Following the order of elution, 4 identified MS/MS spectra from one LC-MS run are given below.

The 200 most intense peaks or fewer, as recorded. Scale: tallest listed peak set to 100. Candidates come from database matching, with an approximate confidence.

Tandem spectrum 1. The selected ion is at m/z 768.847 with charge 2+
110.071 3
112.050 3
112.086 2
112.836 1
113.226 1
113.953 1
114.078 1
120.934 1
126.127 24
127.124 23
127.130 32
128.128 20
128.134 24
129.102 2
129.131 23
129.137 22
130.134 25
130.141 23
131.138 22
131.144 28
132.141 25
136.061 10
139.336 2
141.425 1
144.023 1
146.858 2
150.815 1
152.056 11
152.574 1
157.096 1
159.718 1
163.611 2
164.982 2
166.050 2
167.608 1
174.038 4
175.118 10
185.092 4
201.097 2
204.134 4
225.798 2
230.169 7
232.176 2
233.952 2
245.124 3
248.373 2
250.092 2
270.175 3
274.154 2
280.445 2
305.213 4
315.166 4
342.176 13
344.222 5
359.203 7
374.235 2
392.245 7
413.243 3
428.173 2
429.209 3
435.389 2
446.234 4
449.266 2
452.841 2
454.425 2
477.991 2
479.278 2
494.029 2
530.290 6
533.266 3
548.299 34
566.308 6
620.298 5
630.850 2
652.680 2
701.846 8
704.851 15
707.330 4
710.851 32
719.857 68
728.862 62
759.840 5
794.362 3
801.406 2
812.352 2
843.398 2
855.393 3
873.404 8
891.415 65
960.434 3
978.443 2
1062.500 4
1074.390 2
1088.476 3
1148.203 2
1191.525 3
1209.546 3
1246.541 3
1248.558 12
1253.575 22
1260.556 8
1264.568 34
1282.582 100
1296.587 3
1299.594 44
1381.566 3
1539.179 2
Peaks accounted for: 175.118 [y1]; 359.203 [y3]; 446.234 [y4]; 533.266 [y5]; 620.298 [y6]; 707.330 [y7]; 794.362 [y8]; 891.415 [y9]; 392.245 [b1]; 479.278 [b2]; 245.124 [y2-NH3]; 342.176 [y3-NH3]; 429.209 [y4-NH3]; 873.404 [y9-H2O]; 960.434 [y10-H3PO4]; 548.299 [b3-H3PO4]; 812.352 [b5-H2O]; 719.857 [precursor-H3PO4++]; 759.840 [precursor-H2O++]; 112.086 [imm R-NH3]; 305.213 [tag ion]; 126.127 [tag reporter]; 127.124 [tag reporter]; 127.130 [tag reporter]; 128.128 [tag reporter]; 128.134 [tag reporter]; 129.131 [tag reporter]; 129.137 [tag reporter]; 130.134 [tag reporter]; 130.141 [tag reporter]; 131.138 [tag reporter]; 131.144 [tag reporter]; 132.141 [tag reporter]
Best hit: [TMTpro]-SSS[Phospho]PSSSSSPSR (95%)
Bonds covered: 10 of 11
Species: Mus musculus
Precursor neutral mass: 1535.679 Da

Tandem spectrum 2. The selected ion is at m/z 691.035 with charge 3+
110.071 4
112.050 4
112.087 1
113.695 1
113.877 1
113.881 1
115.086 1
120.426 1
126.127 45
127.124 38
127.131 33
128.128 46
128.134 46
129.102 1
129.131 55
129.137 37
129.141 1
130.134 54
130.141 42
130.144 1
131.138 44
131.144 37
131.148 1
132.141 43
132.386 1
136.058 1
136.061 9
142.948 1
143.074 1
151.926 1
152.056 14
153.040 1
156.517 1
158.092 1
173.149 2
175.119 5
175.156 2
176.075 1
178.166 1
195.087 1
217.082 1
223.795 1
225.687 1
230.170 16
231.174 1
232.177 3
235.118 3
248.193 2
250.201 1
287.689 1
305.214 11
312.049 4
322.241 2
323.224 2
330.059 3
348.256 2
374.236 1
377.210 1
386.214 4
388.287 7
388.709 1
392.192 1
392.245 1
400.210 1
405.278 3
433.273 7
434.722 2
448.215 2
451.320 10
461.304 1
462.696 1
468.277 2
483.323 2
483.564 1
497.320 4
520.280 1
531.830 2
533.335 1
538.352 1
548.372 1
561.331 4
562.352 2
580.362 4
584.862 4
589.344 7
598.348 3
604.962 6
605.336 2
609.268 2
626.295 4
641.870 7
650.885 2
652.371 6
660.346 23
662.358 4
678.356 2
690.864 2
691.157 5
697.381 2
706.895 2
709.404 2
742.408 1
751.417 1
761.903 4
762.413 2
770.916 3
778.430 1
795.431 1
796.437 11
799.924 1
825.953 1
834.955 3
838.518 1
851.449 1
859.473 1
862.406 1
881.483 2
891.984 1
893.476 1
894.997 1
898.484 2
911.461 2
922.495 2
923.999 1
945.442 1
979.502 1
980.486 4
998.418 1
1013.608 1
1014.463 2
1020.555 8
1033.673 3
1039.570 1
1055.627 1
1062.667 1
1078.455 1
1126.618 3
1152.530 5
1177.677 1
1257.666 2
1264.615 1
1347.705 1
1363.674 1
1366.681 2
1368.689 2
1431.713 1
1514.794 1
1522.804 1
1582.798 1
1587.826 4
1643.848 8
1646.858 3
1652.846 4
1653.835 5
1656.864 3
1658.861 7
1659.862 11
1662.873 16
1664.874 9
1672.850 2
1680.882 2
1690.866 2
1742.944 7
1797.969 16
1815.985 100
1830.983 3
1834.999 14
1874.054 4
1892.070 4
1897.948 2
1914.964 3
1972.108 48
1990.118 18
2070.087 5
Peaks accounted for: 451.320 [y1]; 580.362 [y2]; 709.404 [y3]; 796.437 [y4]; 911.461 [y5]; 1078.455 [y6]; 433.273 [b1]; 561.331 [b2]; 497.320 [b3++]; 562.352 [y2-H2O]; 778.430 [y4-H2O]; 980.486 [y6-H3PO4]; 706.895 [y7-H3PO4++]; 531.830 [b4-H3PO4++]; 1177.677 [b5-H3PO4]; 589.344 [b5-H3PO4++]; 697.381 [b7-H3PO4++]; 1522.804 [b8-H3PO4]; 761.903 [b8-H3PO4++]; 405.278 [a1]; 533.335 [a2]; 305.214 [tag ion]; 126.127 [tag reporter]; 127.124 [tag reporter]; 127.131 [tag reporter]; 128.128 [tag reporter]; 128.134 [tag reporter]; 129.131 [tag reporter]; 129.137 [tag reporter]; 129.141 [tag reporter]; 130.134 [tag reporter]; 130.141 [tag reporter]; 130.144 [tag reporter]; 131.138 [tag reporter]; 131.144 [tag reporter]; 131.148 [tag reporter]; 132.141 [tag reporter]
Best hit: [TMTpro]-QQK[TMTpro]S[Phospho]DSEEK[TMTpro] (90%)
Bonds covered: 8 of 8
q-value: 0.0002
Species: Mus musculus
Precursor neutral mass: 2070.083 Da

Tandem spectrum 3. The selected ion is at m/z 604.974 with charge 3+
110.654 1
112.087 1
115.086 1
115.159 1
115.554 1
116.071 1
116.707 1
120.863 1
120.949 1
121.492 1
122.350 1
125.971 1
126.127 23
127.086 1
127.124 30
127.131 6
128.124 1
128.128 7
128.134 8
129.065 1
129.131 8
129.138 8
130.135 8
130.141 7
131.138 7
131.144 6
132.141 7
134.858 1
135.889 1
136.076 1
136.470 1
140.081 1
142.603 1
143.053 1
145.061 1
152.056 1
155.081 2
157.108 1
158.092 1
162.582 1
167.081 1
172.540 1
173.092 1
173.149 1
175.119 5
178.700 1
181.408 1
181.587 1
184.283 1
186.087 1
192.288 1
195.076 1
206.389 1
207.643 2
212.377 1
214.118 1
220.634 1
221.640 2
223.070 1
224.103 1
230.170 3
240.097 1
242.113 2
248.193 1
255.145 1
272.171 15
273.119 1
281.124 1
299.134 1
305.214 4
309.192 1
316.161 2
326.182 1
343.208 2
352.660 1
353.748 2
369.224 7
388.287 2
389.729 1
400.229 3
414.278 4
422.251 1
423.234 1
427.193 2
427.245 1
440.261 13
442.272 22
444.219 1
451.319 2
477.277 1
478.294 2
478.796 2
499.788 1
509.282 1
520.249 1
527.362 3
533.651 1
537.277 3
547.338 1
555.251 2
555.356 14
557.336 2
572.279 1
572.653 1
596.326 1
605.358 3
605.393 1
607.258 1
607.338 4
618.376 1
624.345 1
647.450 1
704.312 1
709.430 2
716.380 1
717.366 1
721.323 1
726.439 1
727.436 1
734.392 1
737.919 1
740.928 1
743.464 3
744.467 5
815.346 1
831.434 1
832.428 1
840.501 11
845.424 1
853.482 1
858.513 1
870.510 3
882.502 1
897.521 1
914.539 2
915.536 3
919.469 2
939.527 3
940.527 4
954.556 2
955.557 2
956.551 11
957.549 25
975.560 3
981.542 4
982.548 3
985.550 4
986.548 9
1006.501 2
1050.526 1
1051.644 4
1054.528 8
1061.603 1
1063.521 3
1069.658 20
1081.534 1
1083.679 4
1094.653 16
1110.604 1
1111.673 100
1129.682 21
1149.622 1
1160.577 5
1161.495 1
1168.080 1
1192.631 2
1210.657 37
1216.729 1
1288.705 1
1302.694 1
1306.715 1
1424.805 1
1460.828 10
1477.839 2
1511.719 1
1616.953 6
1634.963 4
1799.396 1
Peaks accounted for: 175.119 [y1]; 343.208 [y3]; 440.261 [y4]; 220.634 [y4++]; 607.258 [y5]; 704.312 [y6]; 352.660 [y6++]; 1161.495 [y11]; 442.272 [b1]; 221.640 [b1++]; 555.356 [b2]; 709.430 [b4]; 853.482 [b6]; 427.245 [b6++]; 981.542 [b7]; 157.108 [y1-H2O]; 158.092 [y1-NH3]; 326.182 [y3-NH3]; 422.251 [y4-H2O]; 423.234 [y4-NH3]; 509.282 [y5-H3PO4]; 255.145 [y5-H3PO4++]; 734.392 [y7-H3PO4]; 815.346 [y7-NH3]; 919.469 [y9-H3PO4]; 1006.501 [y10-H3PO4]; 1063.521 [y11-H3PO4]; 1160.577 [y12-H3PO4]; 389.729 [b5-H2O++]; 414.278 [a1]; 527.362 [a2]; 112.087 [imm R-NH3]; 305.214 [tag ion]; 126.127 [tag reporter]; 127.124 [tag reporter]; 127.131 [tag reporter]; 128.124 [tag reporter]; 128.128 [tag reporter]; 128.134 [tag reporter]; 129.131 [tag reporter]; 129.138 [tag reporter]; 130.135 [tag reporter]; 130.141 [tag reporter]; 131.138 [tag reporter]; 131.144 [tag reporter]; 132.141 [tag reporter]; 982.548 [b7 13C]
Best hit: [TMTpro]-HLPGSGQQPS[Phospho]PPAR (99%)
Bonds covered: 11 of 13
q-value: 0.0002
Species: Mus musculus
Precursor neutral mass: 1811.900 Da

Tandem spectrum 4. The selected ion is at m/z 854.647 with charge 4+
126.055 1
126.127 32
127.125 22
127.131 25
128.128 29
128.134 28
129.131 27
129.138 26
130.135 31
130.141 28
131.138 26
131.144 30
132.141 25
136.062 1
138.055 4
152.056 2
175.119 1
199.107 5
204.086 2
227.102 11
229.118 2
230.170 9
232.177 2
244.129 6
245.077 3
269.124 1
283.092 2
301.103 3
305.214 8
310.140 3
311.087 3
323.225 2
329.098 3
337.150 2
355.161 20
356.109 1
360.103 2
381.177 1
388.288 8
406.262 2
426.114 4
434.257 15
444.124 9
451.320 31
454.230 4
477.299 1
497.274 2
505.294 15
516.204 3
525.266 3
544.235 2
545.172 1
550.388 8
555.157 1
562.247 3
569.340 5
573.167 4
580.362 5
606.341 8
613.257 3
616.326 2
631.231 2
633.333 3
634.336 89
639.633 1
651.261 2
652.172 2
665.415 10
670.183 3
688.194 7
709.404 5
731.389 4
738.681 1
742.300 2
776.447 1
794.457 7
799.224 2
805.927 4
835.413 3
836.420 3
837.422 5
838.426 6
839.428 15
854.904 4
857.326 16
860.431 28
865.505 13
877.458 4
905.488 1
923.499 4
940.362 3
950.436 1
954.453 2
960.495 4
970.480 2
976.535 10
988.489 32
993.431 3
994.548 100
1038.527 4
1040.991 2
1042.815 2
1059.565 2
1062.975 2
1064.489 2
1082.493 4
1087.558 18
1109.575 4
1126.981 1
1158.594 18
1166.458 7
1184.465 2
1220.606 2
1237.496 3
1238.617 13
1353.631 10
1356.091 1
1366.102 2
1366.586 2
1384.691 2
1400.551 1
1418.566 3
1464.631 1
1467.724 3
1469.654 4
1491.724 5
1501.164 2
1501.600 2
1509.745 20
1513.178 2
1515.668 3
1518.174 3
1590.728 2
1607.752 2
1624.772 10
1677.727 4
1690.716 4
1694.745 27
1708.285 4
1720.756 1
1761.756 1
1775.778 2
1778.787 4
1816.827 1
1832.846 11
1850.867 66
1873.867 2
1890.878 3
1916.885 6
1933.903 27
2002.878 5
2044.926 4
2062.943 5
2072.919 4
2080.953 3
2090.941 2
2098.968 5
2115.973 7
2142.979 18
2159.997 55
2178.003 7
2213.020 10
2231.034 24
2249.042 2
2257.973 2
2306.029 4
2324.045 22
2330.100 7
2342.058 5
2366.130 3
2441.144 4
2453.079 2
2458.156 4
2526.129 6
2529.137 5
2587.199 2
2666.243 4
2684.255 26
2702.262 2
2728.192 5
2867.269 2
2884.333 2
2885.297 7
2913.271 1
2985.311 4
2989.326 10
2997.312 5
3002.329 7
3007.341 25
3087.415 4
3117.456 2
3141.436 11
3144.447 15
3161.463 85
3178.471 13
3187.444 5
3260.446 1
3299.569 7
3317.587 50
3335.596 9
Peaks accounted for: 451.320 [y1]; 580.362 [y2]; 709.404 [y3]; 865.505 [y4]; 994.548 [y5]; 1109.575 [y6]; 1238.617 [y7]; 1509.745 [y9]; 1624.772 [y10]; 1850.867 [y12]; 2257.973 [y15]; 434.257 [b1]; 505.294 [b2]; 634.336 [b3]; 731.389 [b4]; 860.431 [b5]; 988.489 [b6]; 1087.558 [b7]; 1158.594 [b8]; 1384.691 [b10]; 2062.943 [b15]; 976.535 [y5-H2O]; 1220.606 [y7-H2O]; 1491.724 [y9-H2O]; 1607.752 [y10-NH3]; 1832.846 [y12-H2O]; 1933.903 [y13-H3PO4]; 2159.997 [y15-H3PO4]; 2231.034 [y16-H3PO4]; 2330.100 [y17-H3PO4]; 2458.156 [y18-H3PO4]; 2587.199 [y19-H3PO4]; 2684.255 [y20-H3PO4]; 2884.333 [y22-H3PO4]; 616.326 [b3-H2O]; 970.480 [b6-H2O]; 1467.724 [b11-H3PO4]; 2044.926 [b15-H2O]; 2324.045 [b18-H3PO4]; 2453.079 [b19-H3PO4]; 2867.269 [b22-H3PO4]; 406.262 [a1]; 477.299 [a2]; 606.341 [a3]; 960.495 [a6]; 1059.565 [a7]; 1708.285 [precursor++]; 199.107 [int EP-CO]; 227.102 [int EP]; 245.077 [int ED]; 337.150 [int PEQ-H2O]; 355.161 [int PEQ]; 360.103 [int DED]; 454.230 [int PEQV]; 516.204 [int EDRD]; 525.266 [int PEQVA]; 544.235 [int EREE]; 613.257 [int PEDRD]; 742.300 [int PEDRDE]; 305.214 [tag ion]; 126.127 [tag reporter]; 127.125 [tag reporter]; 127.131 [tag reporter]; 128.128 [tag reporter]; 128.134 [tag reporter]; 129.131 [tag reporter]; 129.138 [tag reporter]; 130.135 [tag reporter]; 130.141 [tag reporter]; 131.138 [tag reporter]; 131.144 [tag reporter]; 132.141 [tag reporter]
Best hit: [TMTpro]-EAEPEQVAPET[Phospho]PEDRDEDEREEK[TMTpro] (99%)
Bonds covered: 20 of 22
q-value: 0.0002
Species: Mus musculus
Precursor neutral mass: 3414.559 Da

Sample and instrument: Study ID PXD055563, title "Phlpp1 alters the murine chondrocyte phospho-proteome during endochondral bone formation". The sample was taken from Mus musculus. The sample: material: chondrocytes; extract: phosphopeptide enriched (Fe-NTA); fraction: 08. Peptides were generated by digestion with trypsin. Instrument for these spectra: Orbitrap Fusion Lumos.